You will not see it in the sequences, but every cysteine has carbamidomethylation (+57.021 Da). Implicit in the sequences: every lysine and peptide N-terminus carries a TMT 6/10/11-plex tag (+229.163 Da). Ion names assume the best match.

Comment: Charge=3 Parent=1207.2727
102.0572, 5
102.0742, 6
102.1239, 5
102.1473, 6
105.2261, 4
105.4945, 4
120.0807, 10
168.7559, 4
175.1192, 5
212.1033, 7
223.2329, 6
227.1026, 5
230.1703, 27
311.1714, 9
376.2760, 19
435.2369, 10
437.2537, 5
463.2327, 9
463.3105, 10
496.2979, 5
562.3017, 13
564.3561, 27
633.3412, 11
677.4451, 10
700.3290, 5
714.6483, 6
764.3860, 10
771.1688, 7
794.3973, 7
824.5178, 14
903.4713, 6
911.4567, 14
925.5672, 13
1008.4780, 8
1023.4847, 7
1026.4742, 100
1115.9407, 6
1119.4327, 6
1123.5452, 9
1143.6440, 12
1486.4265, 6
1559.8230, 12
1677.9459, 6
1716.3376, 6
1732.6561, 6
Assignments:
- y1, 376.28
- y2, 463.31
- y3, 564.36
- y4, 677.45
- y5, 824.52
- y6, 925.57
- y8, 1143.64
- y12, 1559.82
- b5, 764.39
- b6, 911.46
- b7, 1026.47
- b8, 1123.55
- b7-H2O, 1008.48
- internal PN, 212.10
- internal PPGPN, 463.23
- internal PPGPNV, 562.30
- imm E, 102.06
- imm F, 120.08
Best candidate: FGNSEFDPPGPNVATTTVSDDVSMTFITSK (90%)
Mass error: +4.3 ppm; Matched intensity: 62%; Bonds covered: 12 of 29; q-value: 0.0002; Source protein: Eukaryotic translation initiation factor 3 subunit G (Eif3g, Q5RK09); Taxon: Rattus norvegicus; Stretches of unproven order: F1-E5, P9-V18, S19-V22, S23-M24

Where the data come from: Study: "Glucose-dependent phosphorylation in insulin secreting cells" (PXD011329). Sample origin: Rattus norvegicus. Recorded for this sample: strain: INS-1E; material: cell lysate; medium: Krebs-Ringer bicarbonate HEPES buffer; extract: TiO2 phosphopeptide-enriched; multiplexed conditions: high glucose 16.7 mM and low glucose 2.5 mM at 5, 30 and 60 min. The digesting enzyme was trypsin. Mass spectrometer: LTQ Orbitrap Elite.